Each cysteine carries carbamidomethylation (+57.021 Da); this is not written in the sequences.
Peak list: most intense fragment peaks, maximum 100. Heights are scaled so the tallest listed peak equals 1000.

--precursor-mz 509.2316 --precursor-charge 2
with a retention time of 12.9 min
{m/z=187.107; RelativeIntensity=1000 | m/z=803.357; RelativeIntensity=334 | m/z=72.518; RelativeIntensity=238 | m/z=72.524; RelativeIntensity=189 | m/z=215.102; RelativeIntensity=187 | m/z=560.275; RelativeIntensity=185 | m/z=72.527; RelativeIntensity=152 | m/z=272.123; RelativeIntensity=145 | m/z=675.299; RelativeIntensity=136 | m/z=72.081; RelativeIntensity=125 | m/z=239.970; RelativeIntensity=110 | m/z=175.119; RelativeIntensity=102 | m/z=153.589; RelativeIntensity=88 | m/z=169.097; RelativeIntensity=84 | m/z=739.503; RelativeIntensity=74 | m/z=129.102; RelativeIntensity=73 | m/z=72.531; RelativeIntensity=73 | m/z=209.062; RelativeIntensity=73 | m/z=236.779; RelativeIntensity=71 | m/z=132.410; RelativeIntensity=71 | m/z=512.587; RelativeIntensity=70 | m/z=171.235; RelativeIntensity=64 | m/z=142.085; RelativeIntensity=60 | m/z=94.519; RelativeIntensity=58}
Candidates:
1) DVGADAEQGR (prob. 0.99)
Error: -3.6 ppm
Cleavages seen: 5 of 9
Measured neutral mass: 1016.449 Da
Residues the ladder does not order: D1-V2, A6-G9
Labelled peaks:
imm. V	72.081
y1	175.119
a2	187.107
b2	215.102
b3	272.123
y5	560.275
y6	675.299
y8	803.357

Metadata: The sample analysed here came from Nitrospira moscoviensis. Experimental condition: run type: fraction series; strain: M-1; genome: NZ_CP011801.1; material: cells; medium: NOB mineral salts medium with nitrite; setting: membrane bioreactor, steady state; extract: soluble protein fraction, high pH reversed-phase fractionated; fraction: high pH fraction 8. Protein cleavage by trypsin. MS instrument: Q Exactive.